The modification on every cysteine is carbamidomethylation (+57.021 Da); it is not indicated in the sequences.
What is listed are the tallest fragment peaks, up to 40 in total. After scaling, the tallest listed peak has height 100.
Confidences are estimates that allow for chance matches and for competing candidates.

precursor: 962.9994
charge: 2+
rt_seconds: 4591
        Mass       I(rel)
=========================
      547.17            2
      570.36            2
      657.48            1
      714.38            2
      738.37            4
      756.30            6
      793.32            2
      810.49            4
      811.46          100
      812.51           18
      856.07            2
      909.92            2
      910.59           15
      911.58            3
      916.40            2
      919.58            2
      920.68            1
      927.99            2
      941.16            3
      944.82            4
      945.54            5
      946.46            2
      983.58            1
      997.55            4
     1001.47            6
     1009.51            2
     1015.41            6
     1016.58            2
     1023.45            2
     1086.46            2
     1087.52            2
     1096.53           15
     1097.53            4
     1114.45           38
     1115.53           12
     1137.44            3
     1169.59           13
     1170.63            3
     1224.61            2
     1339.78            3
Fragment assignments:
570.36 → y5+
714.38 → y7+
811.46 → y8+
910.59 → y9+
1009.51 → y10+
1169.59 → y11+
1339.78 → y13+
756.30 → b7+
1015.41 → b9+
1114.45 → b10+
793.32 → y8-H2O+
738.37 → b7-H2O+
997.55 → b9-H2O+
1096.53 → b10-H2O+
812.51 → y8+ 13C
911.58 → y9+ 13C
1016.58 → b9+ 13C
1097.53 → b10-H2O+ 13C
1115.53 → b10+ 13C
1170.63 → y11+ 13C
Putative peptide: LLEETGICVVPGSGFGQR(+6.02)
Estimated probability: 90%
Next best: -
Molecular formula: C77[13C]6H135N23O27S; Theoretical neutral mass: 1923.9820 Da; Backbone bonds with an ion: 7 of 17; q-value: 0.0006; Protein match: Alanine aminotransferase 2 (Gpt2, Q8BGT5); Protein positions: 469-486; Observed mass: 1923.984 Da; Residues the ladder does not order: L1-T5, G6-I7, G12-S13, G14-R18

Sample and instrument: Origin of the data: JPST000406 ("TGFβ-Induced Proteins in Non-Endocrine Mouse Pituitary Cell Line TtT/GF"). The analysed material came from Mus musculus. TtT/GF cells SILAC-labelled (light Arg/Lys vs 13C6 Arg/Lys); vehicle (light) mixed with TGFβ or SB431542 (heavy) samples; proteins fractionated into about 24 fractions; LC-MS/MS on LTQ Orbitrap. Proteolysis was carried out with trypsin. Analysis was carried out on LTQ Orbitrap. The fragment scans are low resolution (about ±0.5 m/z).